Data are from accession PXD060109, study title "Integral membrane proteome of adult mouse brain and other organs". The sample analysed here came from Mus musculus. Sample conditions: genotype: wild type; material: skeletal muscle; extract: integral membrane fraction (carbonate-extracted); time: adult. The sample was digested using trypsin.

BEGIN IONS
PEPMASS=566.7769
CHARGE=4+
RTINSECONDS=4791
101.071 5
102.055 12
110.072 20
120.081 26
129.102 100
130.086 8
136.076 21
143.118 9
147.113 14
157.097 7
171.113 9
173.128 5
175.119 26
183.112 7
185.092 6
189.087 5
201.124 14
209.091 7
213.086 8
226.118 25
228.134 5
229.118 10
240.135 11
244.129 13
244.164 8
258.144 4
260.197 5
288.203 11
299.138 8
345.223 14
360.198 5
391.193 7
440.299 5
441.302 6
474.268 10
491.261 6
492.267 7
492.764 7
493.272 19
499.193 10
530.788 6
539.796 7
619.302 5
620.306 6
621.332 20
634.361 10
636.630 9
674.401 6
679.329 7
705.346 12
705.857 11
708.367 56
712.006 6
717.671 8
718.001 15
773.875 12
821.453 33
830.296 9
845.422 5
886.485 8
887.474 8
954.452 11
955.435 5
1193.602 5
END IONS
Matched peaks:
y1+ +R: 175.119
y3+ +AV: 345.223
y4+ +E: 474.268
y5+ +F: 621.332
y6+ +S: 708.367
y7+ +L: 821.453
y9++ +EK: 539.796
y9+++: 360.198
y10+ +D: 1193.602
y12++ +SE: 705.346
y13++ +H: 773.875
y16++ +PLC[Trioxidation]: 954.452
y16+++: 636.630
y17+++ +K: 679.329
y18+++ +D: 717.671
b2+ +ID: 229.118
y9-H2O++: 530.788
a2+: 201.124
internal PLC[Trioxidation]H: 499.193
imm(E): 102.055
imm(H): 110.072
imm(F): 120.081
y18+++ isotope: 718.001
Peptide call: IDKPLC[Trioxidation]HSEDEKLSFEAVR
Estimated probability: 0.85
Not ruled out: another sequence or form (prob. 0.15)
Elemental formula: C96H154N26O35S; Intensity explained: 44%; Bonds covered: 13 of 18; Taxon: Mus musculus; Neutral mass: 2263.078 Da